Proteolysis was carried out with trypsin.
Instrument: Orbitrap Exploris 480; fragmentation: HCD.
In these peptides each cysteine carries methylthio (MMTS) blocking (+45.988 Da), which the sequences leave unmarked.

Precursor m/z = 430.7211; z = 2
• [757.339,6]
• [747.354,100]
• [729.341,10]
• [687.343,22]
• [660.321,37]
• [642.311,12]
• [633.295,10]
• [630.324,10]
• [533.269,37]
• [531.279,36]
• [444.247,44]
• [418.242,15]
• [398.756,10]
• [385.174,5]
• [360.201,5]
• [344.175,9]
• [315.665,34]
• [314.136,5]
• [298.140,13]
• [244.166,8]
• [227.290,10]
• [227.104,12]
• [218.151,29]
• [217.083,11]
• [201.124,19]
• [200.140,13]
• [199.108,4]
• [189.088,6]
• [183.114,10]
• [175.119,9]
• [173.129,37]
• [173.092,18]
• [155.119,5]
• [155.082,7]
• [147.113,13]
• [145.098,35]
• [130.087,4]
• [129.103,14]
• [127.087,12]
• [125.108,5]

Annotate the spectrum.
147.11 = y1+; 218.15 = y2+; 444.25 = y4+; 531.28 = y5+; 660.32 = y6+; 747.35 = y7+; 201.12 = b2+; 129.10 = y1-H2O+; 130.09 = y1-NH3+; 200.14 = y2-H2O+; 642.31 = y6-H2O+; 729.34 = y7-H2O+; 183.11 = b2-H2O+; 173.13 = a2+; 189.09 = internal SE-CO; 199.11 = internal PE-CO; 217.08 = internal SE; 227.10 = internal PE; 298.14 = internal PEA; 314.14 = internal ESP; 385.17 = internal SPEA

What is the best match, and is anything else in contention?
LSESPEAK
Probability: 99%